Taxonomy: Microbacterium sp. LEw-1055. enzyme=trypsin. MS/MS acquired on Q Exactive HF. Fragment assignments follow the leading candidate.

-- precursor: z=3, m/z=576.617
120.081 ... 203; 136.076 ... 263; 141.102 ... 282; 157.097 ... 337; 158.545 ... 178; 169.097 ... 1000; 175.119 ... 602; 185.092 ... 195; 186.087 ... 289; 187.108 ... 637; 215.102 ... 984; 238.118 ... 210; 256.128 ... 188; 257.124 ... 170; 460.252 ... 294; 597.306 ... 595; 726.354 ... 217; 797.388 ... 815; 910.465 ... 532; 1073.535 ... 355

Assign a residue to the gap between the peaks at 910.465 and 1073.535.
Measured gap 163.070 versus residue mass 163.063: a match to tyrosine (Y).

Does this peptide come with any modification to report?
No.

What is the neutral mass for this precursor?
By the relation M = (m/z − 1.00728) × 3, M is 1726.829 Da.

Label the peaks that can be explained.
immonium Y = 136.08; internal PA-CO = 141.10; internal GV = 157.10; internal PA = 169.10; y1 = 175.12; internal SP = 185.09; internal GQ = 186.09; a2 = 187.11; b2 = 215.10; internal SPA-H2O = 238.12; internal SPA = 256.13; internal AGQ = 257.12; y4 = 460.25; y5 = 597.31; y6 = 726.35; y7 = 797.39; y8 = 910.47; y9 = 1073.54

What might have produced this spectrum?
VDSPAGQYLAEHGVER
Match probability: 0.99

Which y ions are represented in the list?
y1, y4, y5, y6, y7, y8 and y9.